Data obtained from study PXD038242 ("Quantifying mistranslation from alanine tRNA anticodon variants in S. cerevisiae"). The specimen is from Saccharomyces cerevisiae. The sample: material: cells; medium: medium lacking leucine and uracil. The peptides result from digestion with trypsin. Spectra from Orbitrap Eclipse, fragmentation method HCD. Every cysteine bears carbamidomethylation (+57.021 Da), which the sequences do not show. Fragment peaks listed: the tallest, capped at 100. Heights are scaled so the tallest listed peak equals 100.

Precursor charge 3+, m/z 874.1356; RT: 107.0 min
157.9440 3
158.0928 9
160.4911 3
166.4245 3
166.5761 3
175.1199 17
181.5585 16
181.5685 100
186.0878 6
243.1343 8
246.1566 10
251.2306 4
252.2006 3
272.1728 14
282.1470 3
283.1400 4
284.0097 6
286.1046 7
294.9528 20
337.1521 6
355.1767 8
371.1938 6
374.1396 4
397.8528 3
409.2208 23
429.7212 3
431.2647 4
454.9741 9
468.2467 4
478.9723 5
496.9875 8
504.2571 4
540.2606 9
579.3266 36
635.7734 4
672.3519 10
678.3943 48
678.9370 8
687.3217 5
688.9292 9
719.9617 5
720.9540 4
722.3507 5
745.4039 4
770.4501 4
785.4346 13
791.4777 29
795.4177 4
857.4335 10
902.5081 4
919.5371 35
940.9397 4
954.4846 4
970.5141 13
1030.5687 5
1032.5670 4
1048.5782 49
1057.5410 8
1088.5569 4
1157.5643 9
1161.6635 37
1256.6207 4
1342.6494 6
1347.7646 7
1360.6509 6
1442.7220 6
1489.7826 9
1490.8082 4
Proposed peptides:
1) NAPAWFK(ac)LSSESVIEQIVK(ac)YAR, probability 90%
Modifications: acetylation on K7 and acetylation on K19
Mass error: +5.8 ppm
Cleavages seen: 18 of 21
From protein: Small ribosomal subunit protein uS15 (RPS13, P05756)
Position in protein: 21-42
Neutral mass: 2619.385 Da
Order not shown by the fragments: N1-A2, A4-W5, S10-E11
Peak identities: 158.0928 = a2+, 175.1199 = y1+, 186.0878 = b2+, 243.1343 = internal-IE, 246.1566 = y2+, 283.1400 = b3+, 337.1521 = b4-NH3+, 355.1767 = internal-PAW, 371.1938 = internal-IEQ, 409.2208 = y3+, 431.2647 = internal-FK(ac)L, 504.2571 = internal-WFK(ac), 540.2606 = b5+, 579.3266 = y4+, 672.3519 = internal-PAWFK(ac), 678.3943 = y5+, 687.3217 = b6+, 785.4346 = internal-PAWFK(ac)L, 791.4777 = y6+, 857.4335 = b7+, 902.5081 = y7-NH3+, 919.5371 = y7+, 970.5141 = b8+, 1030.5687 = y8-H2O+, 1048.5782 = y8+, 1057.5410 = b9+, 1161.6635 = y9+, 1342.6494 = b12-H2O+, 1347.7646 = y11+, 1360.6509 = b12+